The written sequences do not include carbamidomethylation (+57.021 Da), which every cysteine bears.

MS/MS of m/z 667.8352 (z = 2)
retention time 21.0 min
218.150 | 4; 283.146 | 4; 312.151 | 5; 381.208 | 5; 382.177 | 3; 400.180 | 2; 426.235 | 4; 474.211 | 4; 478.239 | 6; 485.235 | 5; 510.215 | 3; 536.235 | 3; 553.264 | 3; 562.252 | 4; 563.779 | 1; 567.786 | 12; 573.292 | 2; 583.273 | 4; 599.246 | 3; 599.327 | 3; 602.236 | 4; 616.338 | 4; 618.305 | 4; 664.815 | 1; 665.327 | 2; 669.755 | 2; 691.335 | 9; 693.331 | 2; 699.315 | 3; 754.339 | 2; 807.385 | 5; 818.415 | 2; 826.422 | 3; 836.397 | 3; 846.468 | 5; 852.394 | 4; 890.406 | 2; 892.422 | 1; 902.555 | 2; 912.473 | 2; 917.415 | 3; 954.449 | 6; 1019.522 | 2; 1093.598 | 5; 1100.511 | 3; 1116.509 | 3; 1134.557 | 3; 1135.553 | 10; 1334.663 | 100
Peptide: TVN[Deamidated]KEAYFYAK
Confidence in the match: confident
Molecular formula: C63H91N13O19; Bonds covered: 7 of 10; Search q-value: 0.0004; Observed mass: 1333.656 Da
Fragment matches: y2 +AK 218.150; y3 +Y 381.208; y5 +YF 691.335; y8 +KEA 1019.522; y9 +N[Deamidated] 1134.557; y9++ 567.786; b5 573.292; b7 +AY 807.385; b8 +F 954.449; b4-H2O 426.235; b9-NH3 1100.511; p 1334.663; AYF internal 382.177

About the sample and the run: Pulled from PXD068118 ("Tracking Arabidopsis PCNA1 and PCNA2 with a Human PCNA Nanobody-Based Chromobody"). The sample originates from Arabidopsis thaliana. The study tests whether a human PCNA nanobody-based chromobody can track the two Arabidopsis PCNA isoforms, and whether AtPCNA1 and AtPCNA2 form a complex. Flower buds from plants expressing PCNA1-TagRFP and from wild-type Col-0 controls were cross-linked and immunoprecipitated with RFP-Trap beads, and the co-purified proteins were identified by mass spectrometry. Conditions of this sample: material: flower buds; genotype: pPCNA1-PCNA1-TagRFP expressing; treatment: pull-down with RFP-Trap; extract: formaldehyde cross-linked RFP-Trap immunoprecipitate. Proteins were proteolysed with trypsin. Note that the instrument was timsTOF Pro 2.